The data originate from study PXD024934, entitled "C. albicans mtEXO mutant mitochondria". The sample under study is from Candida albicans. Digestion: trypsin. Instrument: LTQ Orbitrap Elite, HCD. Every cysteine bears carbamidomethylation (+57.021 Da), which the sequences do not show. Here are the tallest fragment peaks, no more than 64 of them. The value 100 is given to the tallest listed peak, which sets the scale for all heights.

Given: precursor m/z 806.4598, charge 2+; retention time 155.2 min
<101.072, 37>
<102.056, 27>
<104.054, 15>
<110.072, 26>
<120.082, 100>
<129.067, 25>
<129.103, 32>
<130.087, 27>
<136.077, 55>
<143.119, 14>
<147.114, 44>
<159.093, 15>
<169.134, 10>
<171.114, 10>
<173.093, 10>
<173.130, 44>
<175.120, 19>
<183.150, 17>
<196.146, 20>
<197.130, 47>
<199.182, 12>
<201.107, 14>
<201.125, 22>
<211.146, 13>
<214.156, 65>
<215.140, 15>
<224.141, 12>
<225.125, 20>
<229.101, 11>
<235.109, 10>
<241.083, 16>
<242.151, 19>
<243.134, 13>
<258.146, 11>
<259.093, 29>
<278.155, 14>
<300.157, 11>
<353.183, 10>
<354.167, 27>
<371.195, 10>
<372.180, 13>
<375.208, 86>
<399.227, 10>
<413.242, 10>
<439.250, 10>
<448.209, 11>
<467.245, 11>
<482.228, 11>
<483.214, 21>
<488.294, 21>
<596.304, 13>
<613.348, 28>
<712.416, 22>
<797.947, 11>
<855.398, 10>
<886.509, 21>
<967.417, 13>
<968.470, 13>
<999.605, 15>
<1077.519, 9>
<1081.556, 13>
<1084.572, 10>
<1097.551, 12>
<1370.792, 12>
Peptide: QIEELIEAVVLPMK - 99%
Modifications: none
Theoretical neutral mass: 1610.8953 Da
Precursor mass error: +6.0 ppm
Share of listed intensity explained: 44%
Cleavages seen: 8 of 13
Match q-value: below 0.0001
Protein match: 26S proteasome regulatory subunit 6A (RPT5, A0A1D8PMQ4)
Location: 184-197
Taxon: Candida albicans
Order taken from the database: Q1-I2, E4-L5, E7-V10
Peak assignments: a1 101.072, immonium E 102.056, immonium M 104.054, y1-H2O 129.103, y1-NH3 130.087, y1 147.114, a2 214.156, b2-H2O 224.141, b2-NH3 225.125, b2 242.151, y2 278.155, int(EAV) 300.157, b3-H2O 353.183, b3-NH3 354.167, b3 371.195, int(IEE) 372.180, y3 375.208, int(EAVV) 399.227, int(IEAV) 413.242, b4-H2O 482.228, b4-NH3 483.214, y4 488.294, precursor-NH3++ 797.947, y8 886.509, y9 999.605